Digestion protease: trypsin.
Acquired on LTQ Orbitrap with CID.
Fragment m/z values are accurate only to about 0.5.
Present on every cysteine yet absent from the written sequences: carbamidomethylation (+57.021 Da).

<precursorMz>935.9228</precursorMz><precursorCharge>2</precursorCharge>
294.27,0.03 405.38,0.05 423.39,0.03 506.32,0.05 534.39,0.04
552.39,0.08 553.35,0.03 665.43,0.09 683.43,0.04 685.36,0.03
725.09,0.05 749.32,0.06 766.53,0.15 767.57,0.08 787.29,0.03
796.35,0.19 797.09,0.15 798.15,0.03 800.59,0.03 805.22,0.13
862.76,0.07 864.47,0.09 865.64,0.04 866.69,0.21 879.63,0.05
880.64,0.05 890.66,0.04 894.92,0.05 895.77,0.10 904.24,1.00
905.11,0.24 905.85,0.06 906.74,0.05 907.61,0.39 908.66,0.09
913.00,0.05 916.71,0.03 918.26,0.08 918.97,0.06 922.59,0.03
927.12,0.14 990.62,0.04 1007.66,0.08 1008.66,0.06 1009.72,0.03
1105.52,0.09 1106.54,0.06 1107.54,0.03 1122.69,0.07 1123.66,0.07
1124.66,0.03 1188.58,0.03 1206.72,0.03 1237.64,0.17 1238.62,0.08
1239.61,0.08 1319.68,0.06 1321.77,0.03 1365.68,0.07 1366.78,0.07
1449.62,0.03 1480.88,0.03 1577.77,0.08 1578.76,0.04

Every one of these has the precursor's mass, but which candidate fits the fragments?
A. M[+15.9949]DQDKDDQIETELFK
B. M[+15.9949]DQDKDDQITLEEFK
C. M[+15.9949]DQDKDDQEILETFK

(B)
Matched b and y ions by option: 17 for A, 22 for B and 14 for C.

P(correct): 0.99
Peak identities:
mz,ion
294.27,y2
423.39,y3
552.39,y4
665.43,y5
766.53,y6
879.63,y7
1007.66,y8
1122.69,y9
1237.64,y10
683.43,y11 2+
1480.88,y12
805.22,y13 2+
506.32,b4
749.32,b6
864.47,b7
1105.52,b9
1206.72,b10
1319.68,b11
1577.77,b13
405.38,y3-H2O
534.39,y4-H2O
990.62,y8-NH3
1188.58,b10-H2O
927.12,p-H2O 2+
553.35,y4 13C
767.57,y6 13C
865.64,b7 13C
1008.66,y8 13C
1106.54,b9 13C
1238.62,y10 13C
1578.76,b13 13C